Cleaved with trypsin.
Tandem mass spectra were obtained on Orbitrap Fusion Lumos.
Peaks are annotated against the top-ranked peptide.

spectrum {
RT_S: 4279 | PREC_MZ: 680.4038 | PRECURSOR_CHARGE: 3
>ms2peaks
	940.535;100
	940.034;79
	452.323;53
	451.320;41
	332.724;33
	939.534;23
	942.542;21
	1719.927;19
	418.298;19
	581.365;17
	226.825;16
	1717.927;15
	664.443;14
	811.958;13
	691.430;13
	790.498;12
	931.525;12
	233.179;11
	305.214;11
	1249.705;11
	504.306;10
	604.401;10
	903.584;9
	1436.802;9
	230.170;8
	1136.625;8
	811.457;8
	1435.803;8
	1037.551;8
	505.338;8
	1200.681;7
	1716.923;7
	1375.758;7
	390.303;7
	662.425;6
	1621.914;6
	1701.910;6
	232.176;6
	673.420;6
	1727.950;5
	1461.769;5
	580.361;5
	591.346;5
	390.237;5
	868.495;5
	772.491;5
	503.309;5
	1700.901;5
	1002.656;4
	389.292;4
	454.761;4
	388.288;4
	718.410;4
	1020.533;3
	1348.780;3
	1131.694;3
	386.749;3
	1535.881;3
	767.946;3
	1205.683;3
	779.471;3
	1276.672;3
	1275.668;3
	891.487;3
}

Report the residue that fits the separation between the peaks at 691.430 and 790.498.
Measured gap 99.068 versus residue mass 99.068: a match to valine (V).

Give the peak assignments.
305.21: whole tag, 332.72: y3(2+), 390.24: y4(2+), 390.30: a1, 418.30: b1, 454.76: y5(2+), 505.34: b2, 604.40: b3, 664.44: y3, 673.42: b4-H2O, 691.43: b4, 718.41: y10(2+), 767.95: y11(2+), 772.49: b5-H2O, 779.47: y4, 790.50: b5, 811.46: y12(2+), 811.96: y12(2+) M+1, 891.49: y5-NH3, 903.58: b6, 1002.66: b7, 1020.53: y6-NH3, 1037.55: y6, 1131.69: b8, 1136.63: y7, 1249.71: y8, 1348.78: y9, 1375.76: b10, 1435.80: y10, 1436.80: y10 M+1, 1621.91: y12

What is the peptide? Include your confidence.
{"(tmtpro)-LSVSVLVEEDGK(tmtpro)R": "confident, 99%"}

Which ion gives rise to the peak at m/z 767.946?
For m/z 767.946, the assignment is y11(2+): the last 11 residues (VSVLVEEDGKR), charge 2+.